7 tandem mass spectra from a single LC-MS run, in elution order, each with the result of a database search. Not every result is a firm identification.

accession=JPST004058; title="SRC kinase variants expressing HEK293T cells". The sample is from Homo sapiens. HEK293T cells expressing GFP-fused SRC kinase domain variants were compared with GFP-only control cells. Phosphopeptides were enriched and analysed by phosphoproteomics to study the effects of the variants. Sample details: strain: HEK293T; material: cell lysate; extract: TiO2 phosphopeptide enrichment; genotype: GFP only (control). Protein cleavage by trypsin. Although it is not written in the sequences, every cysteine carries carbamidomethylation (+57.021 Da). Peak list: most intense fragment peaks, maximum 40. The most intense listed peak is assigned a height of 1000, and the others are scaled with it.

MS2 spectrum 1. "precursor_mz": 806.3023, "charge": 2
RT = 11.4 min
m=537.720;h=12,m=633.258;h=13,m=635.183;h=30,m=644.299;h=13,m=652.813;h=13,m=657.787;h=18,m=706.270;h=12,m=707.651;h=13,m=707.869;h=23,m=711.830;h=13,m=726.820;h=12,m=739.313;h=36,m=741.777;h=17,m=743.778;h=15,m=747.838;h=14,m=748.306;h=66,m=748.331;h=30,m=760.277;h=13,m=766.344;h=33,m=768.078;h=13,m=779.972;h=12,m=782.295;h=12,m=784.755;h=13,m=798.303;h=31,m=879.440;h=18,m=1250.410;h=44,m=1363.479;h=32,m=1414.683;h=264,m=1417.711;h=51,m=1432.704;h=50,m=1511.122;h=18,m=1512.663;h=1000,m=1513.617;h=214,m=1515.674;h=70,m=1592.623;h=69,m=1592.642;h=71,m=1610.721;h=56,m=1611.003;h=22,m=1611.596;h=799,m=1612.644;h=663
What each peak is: 879.44 (y8), 635.18 (b6-H3PO4), 1611.60 (p)
Likeliest peptide: HS(+79.97)SSSS(+79.97)QSSEISTK - very weak; HSS(+79.97)SSS(+79.97)QSSEISTK - very weak; HSSS(+79.97)SS(+79.97)QSSEISTK - very weak; HS(+79.97)SSS(+79.97)SQSSEISTK - very weak
These differ only in where the modification sits.

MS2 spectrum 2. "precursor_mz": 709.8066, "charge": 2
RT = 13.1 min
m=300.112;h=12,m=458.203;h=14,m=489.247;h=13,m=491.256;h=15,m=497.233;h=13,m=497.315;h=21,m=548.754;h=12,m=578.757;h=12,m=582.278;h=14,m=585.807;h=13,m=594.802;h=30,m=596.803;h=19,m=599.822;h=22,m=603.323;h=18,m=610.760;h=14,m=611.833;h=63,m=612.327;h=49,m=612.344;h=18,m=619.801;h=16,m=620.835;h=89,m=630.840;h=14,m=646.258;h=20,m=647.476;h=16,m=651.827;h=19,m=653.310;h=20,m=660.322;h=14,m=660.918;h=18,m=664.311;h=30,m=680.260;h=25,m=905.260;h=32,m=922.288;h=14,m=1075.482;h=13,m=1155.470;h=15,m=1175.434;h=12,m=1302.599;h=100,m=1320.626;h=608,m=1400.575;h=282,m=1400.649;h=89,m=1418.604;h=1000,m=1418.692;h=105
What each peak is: 497.32 (y4), 664.31 (y5 +S(+79.97)), 922.29 (b7), 1175.43 (b9 +PR), 300.11 (b2-NH3), 680.26 (b5-H2O), 905.26 (b7-NH3), 1418.60 (p)
Likeliest peptide: CRT(+79.97)LSGS(+79.97)PRPK - weak; CRTLS(+79.97)GS(+79.97)PRPK - very weak; CRT(+79.97)LS(+79.97)GSPRPK - very weak
These differ only in where the modification sits.

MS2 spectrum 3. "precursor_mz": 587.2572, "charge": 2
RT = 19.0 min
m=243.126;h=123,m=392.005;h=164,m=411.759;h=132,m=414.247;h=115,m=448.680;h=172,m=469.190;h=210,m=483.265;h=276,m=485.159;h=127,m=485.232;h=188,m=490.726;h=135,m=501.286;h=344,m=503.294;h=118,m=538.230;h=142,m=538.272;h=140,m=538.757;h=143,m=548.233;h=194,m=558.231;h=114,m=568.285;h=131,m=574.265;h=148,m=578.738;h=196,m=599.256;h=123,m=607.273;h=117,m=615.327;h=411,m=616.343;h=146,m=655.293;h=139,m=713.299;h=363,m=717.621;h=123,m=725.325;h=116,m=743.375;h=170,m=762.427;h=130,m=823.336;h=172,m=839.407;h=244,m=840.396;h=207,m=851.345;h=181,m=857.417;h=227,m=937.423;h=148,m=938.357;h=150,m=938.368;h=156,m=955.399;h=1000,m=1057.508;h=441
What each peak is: 599.26 (y5), 713.30 (y6 +N), 955.40 (y8 +NQ), 414.25 (y4-H3PO4), 501.29 (y5-H3PO4), 615.33 (y6-H3PO4), 743.38 (y7-H3PO4), 823.34 (y7-H2O), 857.42 (y8-H3PO4), 938.37 (y8-NH3), 469.19 (y8-H2O 2+), 558.23 (b5-NH3), 538.27 (p-H3PO4 2+), 578.74 (p-NH3 2+)
Likeliest peptide: AFNQNSS(+79.97)LGR - strong; AFNQNS(+79.97)SLGR - very weak
These differ only in where the modification sits.
Mods: phosphorylation on S7; Molecular formula: C45H73N16O19P; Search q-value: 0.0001

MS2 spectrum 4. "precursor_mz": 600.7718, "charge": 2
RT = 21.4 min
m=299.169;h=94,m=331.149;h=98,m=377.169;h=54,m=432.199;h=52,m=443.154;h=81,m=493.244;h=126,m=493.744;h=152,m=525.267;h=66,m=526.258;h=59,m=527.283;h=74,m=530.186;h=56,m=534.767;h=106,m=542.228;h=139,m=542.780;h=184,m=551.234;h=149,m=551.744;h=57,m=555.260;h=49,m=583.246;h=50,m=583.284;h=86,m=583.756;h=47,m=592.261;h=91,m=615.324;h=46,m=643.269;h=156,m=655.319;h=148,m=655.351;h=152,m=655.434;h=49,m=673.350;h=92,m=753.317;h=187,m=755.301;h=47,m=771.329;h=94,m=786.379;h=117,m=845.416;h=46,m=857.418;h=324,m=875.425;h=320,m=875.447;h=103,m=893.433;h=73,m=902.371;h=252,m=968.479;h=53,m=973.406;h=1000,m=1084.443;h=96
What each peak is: 443.15 (y3 +S(+79.97)EK), 530.19 (y4 +S), 643.27 (y5 +I), 771.33 (y6 +Q), 902.37 (y7 +M), 973.41 (y8 +A), 551.23 (y9 2+ +Q), 299.17 (b3 +VQA), 673.35 (y6-H3PO4), 753.32 (y6-H2O), 875.43 (y8-H3PO4), 1084.44 (y9-NH3), 542.23 (y9-H2O 2+), 592.26 (p-NH3 2+)
Likeliest peptide: VQAMQISS(+79.97)EK - strong; VQAMQIS(+79.97)SEK - very weak
These differ only in where the modification sits.
Mods: phosphorylation on S8; Molecular formula: C46H82N13O20PS; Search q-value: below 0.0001

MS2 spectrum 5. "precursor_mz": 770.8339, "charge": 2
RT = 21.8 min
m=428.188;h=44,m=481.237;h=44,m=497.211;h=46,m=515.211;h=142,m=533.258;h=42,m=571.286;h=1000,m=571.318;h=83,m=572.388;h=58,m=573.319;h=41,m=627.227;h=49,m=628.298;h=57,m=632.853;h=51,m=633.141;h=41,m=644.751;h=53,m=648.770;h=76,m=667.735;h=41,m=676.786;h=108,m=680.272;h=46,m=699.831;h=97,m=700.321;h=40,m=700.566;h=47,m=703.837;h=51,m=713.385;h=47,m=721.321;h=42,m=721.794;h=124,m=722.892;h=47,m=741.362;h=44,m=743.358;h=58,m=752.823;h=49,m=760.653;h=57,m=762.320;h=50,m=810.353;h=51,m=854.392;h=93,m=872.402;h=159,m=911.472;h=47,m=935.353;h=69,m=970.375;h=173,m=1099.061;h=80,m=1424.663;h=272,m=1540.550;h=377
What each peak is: 571.29 (y5), 700.32 (y6 +E), 676.79 (y12 2+), 970.38 (b9), 743.36 (b8-H3PO4), 872.40 (b9-H3PO4), 762.32 (p-NH3 2+)
Likeliest peptide: TSSSTS(+79.97)PLEPPSDR - weak; TSSST(+79.97)SPLEPPSDR - very weak; TSSS(+79.97)TSPLEPPSDR - very weak
These differ only in where the modification sits.

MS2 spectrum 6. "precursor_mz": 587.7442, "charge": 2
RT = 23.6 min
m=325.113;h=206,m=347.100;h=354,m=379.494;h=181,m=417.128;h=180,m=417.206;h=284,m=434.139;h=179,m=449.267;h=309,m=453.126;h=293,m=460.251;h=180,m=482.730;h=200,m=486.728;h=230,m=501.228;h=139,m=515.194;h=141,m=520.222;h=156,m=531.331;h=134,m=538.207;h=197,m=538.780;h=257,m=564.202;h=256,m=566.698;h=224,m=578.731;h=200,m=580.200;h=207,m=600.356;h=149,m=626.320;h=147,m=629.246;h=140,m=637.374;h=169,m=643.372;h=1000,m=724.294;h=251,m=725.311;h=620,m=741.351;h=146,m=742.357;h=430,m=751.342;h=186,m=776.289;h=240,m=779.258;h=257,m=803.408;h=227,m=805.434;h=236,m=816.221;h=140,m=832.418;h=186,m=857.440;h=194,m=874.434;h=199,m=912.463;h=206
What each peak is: 515.19 (y5), 741.35 (y7 +LL), 434.14 (b4), 417.21 (y5-H3PO4), 643.37 (y7-H3PO4), 803.41 (y8-H3PO4), 874.43 (y9-H3PO4), 578.73 (p-H2O 2+), 347.10 (internal DAC)
Likeliest peptide: SDACLLGSGS(+79.97)K - weak; SDACLLGS(+79.97)GSK - weak
These differ only in where the modification sits.

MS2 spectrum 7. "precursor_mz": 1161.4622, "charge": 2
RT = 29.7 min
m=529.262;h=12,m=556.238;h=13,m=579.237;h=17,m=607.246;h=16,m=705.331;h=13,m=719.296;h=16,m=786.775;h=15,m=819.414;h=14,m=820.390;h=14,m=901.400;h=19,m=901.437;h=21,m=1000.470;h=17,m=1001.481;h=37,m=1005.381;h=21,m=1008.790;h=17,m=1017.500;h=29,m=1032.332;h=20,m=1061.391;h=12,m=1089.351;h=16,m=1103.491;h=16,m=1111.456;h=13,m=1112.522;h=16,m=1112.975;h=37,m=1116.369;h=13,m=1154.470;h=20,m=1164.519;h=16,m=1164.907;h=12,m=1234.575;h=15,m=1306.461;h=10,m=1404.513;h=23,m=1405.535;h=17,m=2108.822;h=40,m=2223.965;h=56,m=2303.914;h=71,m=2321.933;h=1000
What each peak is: 1032.33 (y8), 1089.35 (y9 +G), 1404.51 (y12 +VDT), 1005.38 (y17 2+), 2108.82 (y18 +V), 705.33 (b6), 1017.50 (b9 +NVV), 901.40 (b8-NH3), 1000.47 (b9-NH3), 2321.93 (p)
Likeliest peptide: NVVNYDNVVDTGS(+79.97)ETDEEDK - weak; NVVNYDNVVDTGSET(+79.97)DEEDK - very weak
These differ only in where the modification sits.